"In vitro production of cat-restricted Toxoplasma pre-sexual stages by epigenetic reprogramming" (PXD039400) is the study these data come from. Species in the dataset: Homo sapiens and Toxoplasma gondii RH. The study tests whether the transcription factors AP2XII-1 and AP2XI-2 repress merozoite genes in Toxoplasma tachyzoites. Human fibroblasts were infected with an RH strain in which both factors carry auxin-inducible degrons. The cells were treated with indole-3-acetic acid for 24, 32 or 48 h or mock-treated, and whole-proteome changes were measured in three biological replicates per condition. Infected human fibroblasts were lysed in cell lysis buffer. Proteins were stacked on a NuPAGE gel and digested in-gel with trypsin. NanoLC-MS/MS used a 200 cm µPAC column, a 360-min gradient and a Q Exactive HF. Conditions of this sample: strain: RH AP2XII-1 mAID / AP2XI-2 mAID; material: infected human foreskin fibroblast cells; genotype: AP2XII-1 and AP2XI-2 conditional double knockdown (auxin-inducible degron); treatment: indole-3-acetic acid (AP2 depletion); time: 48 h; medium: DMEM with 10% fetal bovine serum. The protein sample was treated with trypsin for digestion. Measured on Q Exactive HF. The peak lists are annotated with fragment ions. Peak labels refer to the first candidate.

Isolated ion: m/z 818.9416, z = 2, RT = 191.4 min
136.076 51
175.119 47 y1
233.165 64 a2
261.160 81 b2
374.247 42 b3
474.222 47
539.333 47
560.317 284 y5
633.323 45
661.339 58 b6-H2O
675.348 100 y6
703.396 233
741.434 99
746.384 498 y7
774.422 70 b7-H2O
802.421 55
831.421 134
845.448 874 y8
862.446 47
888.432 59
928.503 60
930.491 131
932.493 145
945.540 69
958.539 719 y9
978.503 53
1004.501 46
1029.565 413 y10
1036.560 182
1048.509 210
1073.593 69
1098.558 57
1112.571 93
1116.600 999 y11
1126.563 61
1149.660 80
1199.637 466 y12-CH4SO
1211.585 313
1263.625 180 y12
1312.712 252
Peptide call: LFLM[Oxidation]SAIVADSANLR
Estimated probability: 99%
Calculated monoisotopic mass: 1635.8654 Da; Precursor mass error: +2.0 ppm; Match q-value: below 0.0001; Protein's organism: Toxoplasma gondii; Neutral mass: 1635.869 Da